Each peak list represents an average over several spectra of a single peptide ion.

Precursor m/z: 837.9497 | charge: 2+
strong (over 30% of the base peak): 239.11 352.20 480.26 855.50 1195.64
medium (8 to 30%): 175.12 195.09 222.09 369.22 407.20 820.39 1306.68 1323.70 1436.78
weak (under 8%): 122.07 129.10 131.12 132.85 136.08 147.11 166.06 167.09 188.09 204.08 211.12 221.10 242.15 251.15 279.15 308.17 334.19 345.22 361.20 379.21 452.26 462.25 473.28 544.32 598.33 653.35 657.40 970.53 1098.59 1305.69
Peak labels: 175.12 (y(1) +R) | 345.22 (y(3) +AV) | 473.28 (y(4) +Q) | 544.32 (y(5) +A) | 657.40 (y(6) +L) | 855.50 (y(8) +PT) | 970.53 (y(9) +D) | 1098.59 (y(10) +Q) | 1195.64 (y(11) +P) | 598.33 (y(11)^2+) | 1323.70 (y(12) +Q) | 1436.78 (y(13) +L) | 239.11 (b(2) +TH) | 352.20 (b(3) +L) | 480.26 (b(4) +Q) | 820.39 (b(7) +PQD) | 1305.69 (y(12)-18) | 1306.68 (y(12)-17) | 653.35 (y(12)-18^2+) | 221.10 (b(2)-18) | 334.19 (b(3)-18) | 462.25 (b(4)-18) | 211.12 (a(2)) | 452.26 (a(4)) | 242.15 (internal LQ) | 251.15 (internal HL) | 379.21 (internal HLQ)
What it could be:
1. THLQPQDPTLAQAVR	99%
Molecular formula: C72H119N23O23 | Monoisotopic mass: 1673.8849 Da | Backbone bonds with an ion: 11 of 14 | Protein match: Ferric siderophore reductase (fhuF, P39405) | Position in protein: 16-30 | Organism: Escherichia coli | Order taken from the database: T1-H2, P8-T9, A13-V14

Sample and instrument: Organism(s): Escherichia coli. Fragment ions were generated by HCD.